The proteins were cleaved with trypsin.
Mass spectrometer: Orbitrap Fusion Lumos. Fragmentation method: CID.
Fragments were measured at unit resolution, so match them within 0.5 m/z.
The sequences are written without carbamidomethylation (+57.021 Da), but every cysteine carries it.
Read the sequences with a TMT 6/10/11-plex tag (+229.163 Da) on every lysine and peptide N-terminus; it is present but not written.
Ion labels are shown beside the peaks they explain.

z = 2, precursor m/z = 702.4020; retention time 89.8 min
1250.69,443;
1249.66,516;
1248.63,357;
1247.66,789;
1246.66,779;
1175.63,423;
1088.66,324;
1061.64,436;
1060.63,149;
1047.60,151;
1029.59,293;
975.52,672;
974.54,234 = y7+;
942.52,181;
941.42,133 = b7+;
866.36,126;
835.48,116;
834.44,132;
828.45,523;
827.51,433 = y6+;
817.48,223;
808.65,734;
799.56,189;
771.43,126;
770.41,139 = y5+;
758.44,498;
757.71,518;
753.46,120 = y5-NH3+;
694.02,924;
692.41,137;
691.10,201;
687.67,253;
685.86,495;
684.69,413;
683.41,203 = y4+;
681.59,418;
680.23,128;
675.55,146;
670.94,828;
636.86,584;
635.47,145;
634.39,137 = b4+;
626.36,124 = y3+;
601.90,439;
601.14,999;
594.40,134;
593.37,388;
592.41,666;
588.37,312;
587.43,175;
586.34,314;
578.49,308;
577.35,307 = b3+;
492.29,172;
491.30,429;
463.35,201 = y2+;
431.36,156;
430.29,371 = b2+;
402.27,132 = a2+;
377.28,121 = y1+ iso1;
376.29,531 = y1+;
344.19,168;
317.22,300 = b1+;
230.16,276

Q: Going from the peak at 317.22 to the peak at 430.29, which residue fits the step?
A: The step is 113.07; leucine or isoleucine (L/I) has residue mass 113.08 and matches it.

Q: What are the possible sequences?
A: SLFGSGYSK
P(correct): 99%

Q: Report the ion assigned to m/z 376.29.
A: mz=376.29; ion=y1+; description=the last residue (K), charge 1+